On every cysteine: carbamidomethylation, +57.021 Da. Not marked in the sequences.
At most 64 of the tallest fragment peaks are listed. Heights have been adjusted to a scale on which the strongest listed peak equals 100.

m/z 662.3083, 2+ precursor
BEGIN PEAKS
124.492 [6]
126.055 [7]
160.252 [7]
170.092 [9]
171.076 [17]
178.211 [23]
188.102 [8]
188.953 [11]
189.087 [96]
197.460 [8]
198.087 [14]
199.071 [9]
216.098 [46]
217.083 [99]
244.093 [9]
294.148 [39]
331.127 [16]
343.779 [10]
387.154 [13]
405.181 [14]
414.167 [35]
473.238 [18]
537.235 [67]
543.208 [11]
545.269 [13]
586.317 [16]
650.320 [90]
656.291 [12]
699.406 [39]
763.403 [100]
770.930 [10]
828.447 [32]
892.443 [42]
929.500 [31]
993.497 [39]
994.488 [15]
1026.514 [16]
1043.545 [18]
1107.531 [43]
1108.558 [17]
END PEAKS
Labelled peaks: 294.15 y2 +M[Oxidation]K | 537.24 y4 +NE | 650.32 y5 +L | 763.40 y6 +L | 892.44 y7 +E | 993.50 y8 +T | 1107.53 y9 +N | 217.08 b2 +SE | 331.13 b3 +N | 405.18 y3-H2O | 473.24 y4-CH4SO | 586.32 y5-CH4SO | 699.41 y6-CH4SO | 828.45 y7-CH4SO | 929.50 y8-CH4SO | 1043.55 y9-CH4SO | 545.27 y9-H2O 2+ | 199.07 b2-H2O | 414.17 b4-H2O | 543.21 b5-H2O | 656.29 b6-H2O | 189.09 a2 | 188.10 int(NT-CO) | 198.09 int(NT-H2O) | 216.10 int(NT) | 244.09 int(EN)
Matches:
* SENTELLNEM[Oxidation]K (high, 99%)
PTMs: oxidation on M10; Chemical formula: C53H90N14O23S; Calculated mass: 1322.6024 Da; Error: -0.3 ppm; Matched intensity: 85%; Bonds covered: 7 of 10; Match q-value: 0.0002

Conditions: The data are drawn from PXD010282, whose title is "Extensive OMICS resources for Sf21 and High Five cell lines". Species in the dataset: Spodoptera frugiperda and Trichoplusia ni. Conditions of this sample: strain: High Five; material: cells; extract: tryptic peptides, high pH reversed-phase prefractionated; method: MaxQuant Andromeda peak list, HCD FTMS. enzyme=trypsin. The peak lists were processed by MaxQuant, which moves fragments of known charge to their 1+ m/z.